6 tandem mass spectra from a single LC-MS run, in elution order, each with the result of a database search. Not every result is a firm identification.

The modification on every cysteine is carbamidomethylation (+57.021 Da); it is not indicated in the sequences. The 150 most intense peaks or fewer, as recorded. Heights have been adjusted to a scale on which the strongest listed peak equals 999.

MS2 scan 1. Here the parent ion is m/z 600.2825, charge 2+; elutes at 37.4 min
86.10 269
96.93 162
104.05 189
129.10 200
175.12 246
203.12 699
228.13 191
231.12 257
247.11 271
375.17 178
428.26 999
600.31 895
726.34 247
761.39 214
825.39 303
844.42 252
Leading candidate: GAVM(ox)VM(ox)ADFAR 0.90
What each peak is: y1 (175.12); y7 (825.39); b3 (228.13); b4 (375.17); y7-CH4SO (761.39); immonium M (104.05)

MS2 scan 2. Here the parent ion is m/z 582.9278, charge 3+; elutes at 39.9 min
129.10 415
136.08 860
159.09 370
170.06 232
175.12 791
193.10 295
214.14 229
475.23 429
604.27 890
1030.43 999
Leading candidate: WDRLNDDDLENADR 0.90
What each peak is: y1 (175.12); y4 (475.23); y5 (604.27); b8 (1030.43); immonium W (159.09)

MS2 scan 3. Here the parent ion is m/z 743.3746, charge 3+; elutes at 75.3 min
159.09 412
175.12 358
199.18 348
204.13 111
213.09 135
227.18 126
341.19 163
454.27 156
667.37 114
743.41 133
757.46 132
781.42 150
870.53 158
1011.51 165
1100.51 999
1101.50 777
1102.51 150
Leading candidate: LPAATAAAGGFTVPDDFGDLHGK 0.90
What each peak is: y2 (204.13); y3 (341.19); y10 (1100.51); b5 (454.27); b8 (667.37); b10 (781.42); b12-H2O (1011.51); int. PD (213.09); y10 isotope (1101.50); y10 2nd isotope (1102.51)

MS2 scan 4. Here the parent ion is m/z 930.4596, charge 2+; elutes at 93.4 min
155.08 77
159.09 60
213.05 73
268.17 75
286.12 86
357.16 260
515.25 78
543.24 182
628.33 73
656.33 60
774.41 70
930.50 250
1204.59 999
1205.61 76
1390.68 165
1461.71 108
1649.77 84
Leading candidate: IPGMAWPAFDQTQLER 0.90
What each peak is: y6 (774.41); y10 (1204.59); y11 (1390.68); y12 (1461.71); y14 (1649.77); b3 (268.17); b6 (656.33); a6 (628.33); int. PG (155.08); int. PGM (286.12); int. PGMA (357.16); int. PGMAW (543.24); immonium W (159.09)

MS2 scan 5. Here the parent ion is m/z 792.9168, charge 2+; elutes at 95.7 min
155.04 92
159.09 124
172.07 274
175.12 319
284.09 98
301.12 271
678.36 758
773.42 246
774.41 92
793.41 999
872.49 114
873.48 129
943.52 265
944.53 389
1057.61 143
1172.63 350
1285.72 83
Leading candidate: GNELDLAVEQLVER 0.90
What each peak is: y1 (175.12); y6 (773.42); y7 (872.49); y8 (943.52); b2 (172.07); b3 (301.12); b2-NH3 (155.04); b3-NH3 (284.09)

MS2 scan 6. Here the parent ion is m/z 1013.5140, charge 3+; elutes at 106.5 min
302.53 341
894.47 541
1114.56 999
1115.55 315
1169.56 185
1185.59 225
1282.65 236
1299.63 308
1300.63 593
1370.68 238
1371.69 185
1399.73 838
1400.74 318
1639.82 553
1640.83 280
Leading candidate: AGGADYLHTLTSIVPTAANAGYYAGIVSER 0.60; or another sequence or form 0.40
What each peak is: y8 (894.47); y10 (1114.56); y11 (1185.59); y12 (1299.63); y13 (1370.68); y16 (1639.82); b14 (1399.73); b12-H2O (1169.56); b13-H2O (1282.65); y10 isotope (1115.55); y13 isotope (1371.69); b14 isotope (1400.74); y16 isotope (1640.83)

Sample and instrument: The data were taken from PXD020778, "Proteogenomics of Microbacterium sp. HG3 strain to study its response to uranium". Organism: Microbacterium sp. Recorded for this sample: strain: HG3. Digestion was done with trypsin. The peptides were measured on Q Exactive HF.